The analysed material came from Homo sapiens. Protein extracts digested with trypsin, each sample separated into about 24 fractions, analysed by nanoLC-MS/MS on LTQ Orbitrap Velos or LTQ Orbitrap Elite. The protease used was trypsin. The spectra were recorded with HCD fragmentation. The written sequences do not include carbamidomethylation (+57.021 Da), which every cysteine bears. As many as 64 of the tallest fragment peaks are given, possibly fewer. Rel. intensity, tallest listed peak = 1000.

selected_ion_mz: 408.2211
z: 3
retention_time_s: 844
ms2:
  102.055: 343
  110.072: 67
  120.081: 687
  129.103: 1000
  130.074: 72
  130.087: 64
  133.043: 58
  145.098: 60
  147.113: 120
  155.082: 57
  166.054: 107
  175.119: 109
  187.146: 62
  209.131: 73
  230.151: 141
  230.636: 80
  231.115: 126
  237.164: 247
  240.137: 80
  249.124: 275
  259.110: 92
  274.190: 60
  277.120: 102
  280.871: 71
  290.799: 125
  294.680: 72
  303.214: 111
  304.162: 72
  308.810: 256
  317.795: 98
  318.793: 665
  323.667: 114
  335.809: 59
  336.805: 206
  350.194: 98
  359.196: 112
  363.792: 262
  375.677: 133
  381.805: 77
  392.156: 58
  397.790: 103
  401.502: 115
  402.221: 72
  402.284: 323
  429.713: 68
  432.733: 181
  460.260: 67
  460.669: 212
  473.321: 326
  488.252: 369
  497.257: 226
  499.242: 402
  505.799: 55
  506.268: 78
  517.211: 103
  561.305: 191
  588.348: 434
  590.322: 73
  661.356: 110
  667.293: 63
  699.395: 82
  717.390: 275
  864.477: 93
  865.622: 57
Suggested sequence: TKEFEDAVRK (99%)
Modified residues: none; Formula: C53H87N15O18; Calculated mass: 1221.6354 Da; Intensity explained: 51%; Cleavages seen: 9 of 9; Organism: Homo sapiens; Neutral mass: 1221.641 Da
Identified fragments:
* 102.055 = immonium E
* 120.081 = immonium F
* 129.103 = y1-H2O
* 130.087 = y1-NH3
* 147.113 = y1
* 230.151 = b2
* 237.164 = y4++
* 294.680 = y5++
* 303.214 = y2
* 350.194 = y6-H2O++
* 359.196 = b3
* 402.221 = precursor-H2O+++
* 402.284 = y3
* 432.733 = y7++
* 473.321 = y4
* 488.252 = b4-H2O
* 497.257 = y8++
* 506.268 = b4
* 561.305 = y9++
* 588.348 = y5
* 717.390 = y6